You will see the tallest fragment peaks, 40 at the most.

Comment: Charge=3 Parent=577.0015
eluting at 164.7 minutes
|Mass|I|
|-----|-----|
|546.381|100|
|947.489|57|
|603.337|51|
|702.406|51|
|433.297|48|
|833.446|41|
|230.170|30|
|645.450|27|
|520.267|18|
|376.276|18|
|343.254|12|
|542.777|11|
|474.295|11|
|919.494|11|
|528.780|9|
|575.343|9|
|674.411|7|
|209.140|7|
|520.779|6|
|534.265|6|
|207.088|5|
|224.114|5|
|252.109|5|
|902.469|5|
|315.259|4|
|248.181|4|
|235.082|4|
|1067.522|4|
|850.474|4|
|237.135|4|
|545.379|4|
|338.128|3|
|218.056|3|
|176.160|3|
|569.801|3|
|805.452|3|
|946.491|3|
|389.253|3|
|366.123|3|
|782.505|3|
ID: (tmt)-LMEVMNHVLGK(tmt)
Confidence: 99%
Lower-ranked matches: none found
Calculated mass: 1727.9832 Da; Mass error: -0.3 ppm; Matched intensity: 87%; Cleavages seen: 10 of 10; Protein match: Villin-1 (VIL1, P09327); Position in protein: 222-232; Species: Homo sapiens; Observed mass: 1727.983 Da
Identified fragments: 209.140 [internal HV-CO] | 224.114 [internal NH-CO] | 230.170 [cleaved tag] | 237.135 [internal HV] | 252.109 [internal NH] | 315.259 [a1] | 343.254 [b1] | 376.276 [y1] | 433.297 [y2] | 474.295 [b2] | 534.265 [b7-NH3^2] | 542.777 [b7^2] | 546.381 [y3] | 575.343 [a3] | 603.337 [b3] | 645.450 [y4] | 674.411 [a4] | 702.406 [b4] | 782.505 [y5] | 805.452 [a5] | 833.446 [b5] | 919.494 [a6] | 947.489 [b6] | 1067.522 [b7-NH3]

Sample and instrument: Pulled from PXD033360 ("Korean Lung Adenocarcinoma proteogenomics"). The sample comes from Homo sapiens. Conditions of this sample: material: lung tissue; clinical group: never-smoker lung adenocarcinoma without EGFR or ALK alteration; extract: tryptic peptides, high-pH reversed-phase fraction, global proteome; fraction: 10. The proteins had been digested by trypsin. Acquisition: HCD on Q Exactive.